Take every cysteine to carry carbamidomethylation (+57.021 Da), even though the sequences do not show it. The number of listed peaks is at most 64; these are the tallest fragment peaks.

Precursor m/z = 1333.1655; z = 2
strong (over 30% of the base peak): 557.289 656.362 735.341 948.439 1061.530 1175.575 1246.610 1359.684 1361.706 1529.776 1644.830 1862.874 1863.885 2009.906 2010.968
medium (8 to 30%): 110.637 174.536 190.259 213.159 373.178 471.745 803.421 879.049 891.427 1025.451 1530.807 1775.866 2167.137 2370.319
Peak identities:
735.341 → y6
891.427 → y8 +GV
948.439 → y9 +G
1061.530 → y10 +L
1175.575 → y11 +N
1246.610 → y12 +A
1359.684 → y13 +I
1529.776 → y15 +GI
1644.830 → y16 +D
1775.866 → y17 +M
1862.874 → y18 +S
213.159 → b2 +LV
557.289 → b6
656.362 → b7 +V
803.421 → b8 +F
1863.885 → y18 M+1
Candidate: LVATDGVFSMDGIIANLGGVCDLAEK (very strong)
Modified residues: only the fixed ones
Monoisotopic mass: 2664.3139 Da
Precursor error: +1.0 ppm
Cleavages seen: 14 of 25
Observed mass: 2664.316 Da

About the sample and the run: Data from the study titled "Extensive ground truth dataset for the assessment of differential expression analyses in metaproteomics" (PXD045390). Proteins were subjected to digestion with trypsin. Instrument: Orbitrap Exploris 480; fragmentation: HCD.